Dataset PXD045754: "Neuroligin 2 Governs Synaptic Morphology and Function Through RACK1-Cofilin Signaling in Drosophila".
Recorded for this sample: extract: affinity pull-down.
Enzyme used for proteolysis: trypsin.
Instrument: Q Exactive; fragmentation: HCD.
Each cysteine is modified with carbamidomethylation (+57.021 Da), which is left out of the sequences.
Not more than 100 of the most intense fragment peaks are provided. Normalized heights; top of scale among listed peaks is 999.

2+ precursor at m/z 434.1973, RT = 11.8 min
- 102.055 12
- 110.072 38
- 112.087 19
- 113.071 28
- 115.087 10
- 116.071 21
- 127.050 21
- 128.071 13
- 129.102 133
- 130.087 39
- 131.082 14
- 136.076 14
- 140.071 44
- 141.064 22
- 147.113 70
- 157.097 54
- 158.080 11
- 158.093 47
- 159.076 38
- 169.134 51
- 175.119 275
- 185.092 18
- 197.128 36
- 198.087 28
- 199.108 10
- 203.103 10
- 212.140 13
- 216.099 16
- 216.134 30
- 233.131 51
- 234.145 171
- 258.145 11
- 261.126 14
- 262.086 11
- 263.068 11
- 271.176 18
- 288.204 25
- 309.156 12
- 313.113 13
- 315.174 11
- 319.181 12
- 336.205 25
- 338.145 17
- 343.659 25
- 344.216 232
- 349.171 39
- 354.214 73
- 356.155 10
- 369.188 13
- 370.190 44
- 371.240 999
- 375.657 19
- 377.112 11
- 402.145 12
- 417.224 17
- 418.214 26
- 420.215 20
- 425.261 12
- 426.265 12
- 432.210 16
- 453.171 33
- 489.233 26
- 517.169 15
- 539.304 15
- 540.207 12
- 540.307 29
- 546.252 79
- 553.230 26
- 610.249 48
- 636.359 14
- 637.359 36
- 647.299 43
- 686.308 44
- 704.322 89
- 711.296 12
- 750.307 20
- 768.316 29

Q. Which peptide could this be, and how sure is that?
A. VGTGGM(ox)DSK [99%]

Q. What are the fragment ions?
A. {"147.113": "y1", "234.145": "y2", "349.171": "y3", "553.230": "y5", "610.249": "y6", "711.296": "y7", "356.155": "y7++", "768.316": "y8", "157.097": "b2", "258.145": "b3", "130.087": "y1-NH3", "216.134": "y2-H2O", "432.210": "y4-CH4SO", "489.233": "y5-CH4SO", "546.252": "y6-CH4SO", "647.299": "y7-CH4SO", "704.322": "y8-CH4SO", "750.307": "y8-H2O", "375.657": "y8-H2O++", "129.102": "a2"}

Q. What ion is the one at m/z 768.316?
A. The annotation at m/z 768.316 is y8, which stands for the last 8 residues (GTGGMDSK), charge 1+.